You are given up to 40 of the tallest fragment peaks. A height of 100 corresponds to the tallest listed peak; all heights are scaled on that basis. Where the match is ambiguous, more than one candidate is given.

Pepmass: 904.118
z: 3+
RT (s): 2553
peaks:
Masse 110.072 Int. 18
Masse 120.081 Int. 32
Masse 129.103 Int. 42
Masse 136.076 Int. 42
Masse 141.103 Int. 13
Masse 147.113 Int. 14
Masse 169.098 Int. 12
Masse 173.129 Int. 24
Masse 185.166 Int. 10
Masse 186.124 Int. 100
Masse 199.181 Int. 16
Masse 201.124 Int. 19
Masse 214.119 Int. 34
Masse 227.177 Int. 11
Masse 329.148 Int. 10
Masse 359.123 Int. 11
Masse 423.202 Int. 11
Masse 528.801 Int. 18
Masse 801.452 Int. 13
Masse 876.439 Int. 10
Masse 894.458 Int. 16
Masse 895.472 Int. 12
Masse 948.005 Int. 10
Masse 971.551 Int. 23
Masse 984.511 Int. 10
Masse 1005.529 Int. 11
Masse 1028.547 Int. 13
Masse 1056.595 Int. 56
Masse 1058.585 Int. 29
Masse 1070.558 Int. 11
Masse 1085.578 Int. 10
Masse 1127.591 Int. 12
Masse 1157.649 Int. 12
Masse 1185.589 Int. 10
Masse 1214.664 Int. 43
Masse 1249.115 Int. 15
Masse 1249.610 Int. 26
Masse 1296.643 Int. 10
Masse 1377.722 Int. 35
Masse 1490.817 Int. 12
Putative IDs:
- NVDENMLEGFALYGTPEEVVEKVK - 90%
Modifications: none
From protein: 5,10-methylenetetrahydromethanopterin reductase (mer, Q6M159)
Position in protein: 262-285
Stretches of unproven order: N1-V2, E4-L7, E8-A11, P16-V23
Assignments: 147.113 [y1]; 1056.595 [y9]; 528.801 [y9++]; 1157.649 [y10]; 1214.664 [y11]; 1377.722 [y12]; 1490.817 [y13]; 948.005 [y17++]; 1249.115 [y22++]; 214.119 [b2]; 329.148 [b3]; 129.103 [y1-H2O]; 186.124 [a2]; 359.123 [int DEN]; 120.081 [imm. F]; 136.076 [imm. Y]; 1249.610 [y22++ isotope]

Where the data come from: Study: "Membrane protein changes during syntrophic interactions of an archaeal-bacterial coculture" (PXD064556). Species listed for the study: Nitratidesulfovibrio vulgaris str. Hildenborough and Methanococcus maripaludis S2. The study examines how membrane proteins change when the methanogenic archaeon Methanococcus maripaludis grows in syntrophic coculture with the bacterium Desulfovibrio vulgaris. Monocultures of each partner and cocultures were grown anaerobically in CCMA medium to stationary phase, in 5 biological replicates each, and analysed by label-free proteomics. The sample: treatment: monoculture; material: whole cells; medium: CCMA medium, anaerobic, 37 °C; time: stationary phase. Protease used: trypsin. Spectra were acquired by HCD fragmentation; the instrument was Orbitrap Exploris 480.